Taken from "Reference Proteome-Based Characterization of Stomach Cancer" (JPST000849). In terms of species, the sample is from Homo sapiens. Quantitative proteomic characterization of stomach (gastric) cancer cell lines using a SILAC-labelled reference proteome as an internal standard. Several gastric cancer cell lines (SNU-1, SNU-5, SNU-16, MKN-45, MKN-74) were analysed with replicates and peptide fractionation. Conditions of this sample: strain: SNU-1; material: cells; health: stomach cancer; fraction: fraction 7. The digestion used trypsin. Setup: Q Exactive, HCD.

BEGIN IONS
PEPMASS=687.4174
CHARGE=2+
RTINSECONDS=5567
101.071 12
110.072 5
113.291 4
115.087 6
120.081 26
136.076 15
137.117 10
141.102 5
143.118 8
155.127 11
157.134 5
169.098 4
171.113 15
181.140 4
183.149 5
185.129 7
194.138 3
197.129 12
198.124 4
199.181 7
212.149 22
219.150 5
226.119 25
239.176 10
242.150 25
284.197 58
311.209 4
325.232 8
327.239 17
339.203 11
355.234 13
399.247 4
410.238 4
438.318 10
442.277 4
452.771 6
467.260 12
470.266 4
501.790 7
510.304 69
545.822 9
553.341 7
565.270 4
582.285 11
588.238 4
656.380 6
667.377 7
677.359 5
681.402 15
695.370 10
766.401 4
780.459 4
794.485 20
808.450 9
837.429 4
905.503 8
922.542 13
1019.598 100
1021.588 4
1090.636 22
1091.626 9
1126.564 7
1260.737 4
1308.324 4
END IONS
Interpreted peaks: {"y1 +K[Label:13C(6)15N(2)]": 155.13, "y2 +G": 212.15, "y3 +L": 325.23, "y4 +L": 438.32, "y5 +D": 553.34, "y6 +Q": 681.40, "y7 +I": 794.49, "y8 +Q": 922.54, "y9 +P": 1019.60, "y9++": 510.30, "y10 +A": 1090.64, "y10++": 545.82, "y12 +GI": 1260.74, "b2 +LG": 171.11, "b3 +I": 284.20, "b4 +A": 355.23, "y1-H2O": 137.12, "y2-H2O": 194.14, "y8-H2O++": 452.77, "y9-NH3++": 501.79, "a2": 143.12, "a4": 327.24, "AP-CO internal": 141.10, "IA-CO internal": 157.13, "AP internal": 169.10, "IA internal": 185.13, "PQ-CO internal": 198.12, "PQ internal": 226.12, "QI internal": 242.15, "PQI internal": 339.20, "IAPQ internal": 410.24, "PQIQ internal": 467.26, "PQIQD internal": 582.29, "PQIQDL internal": 695.37, "immonium Q": 101.07}
Peptide matches: {"LGIAPQIQDLLGK[Label:13C(6)15N(2)]": "99%"}
Theoretical neutral mass: 1372.8169 Da
Error: +2.4 ppm
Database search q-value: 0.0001
Observed mass: 1372.820 Da
Residues the ladder does not order: none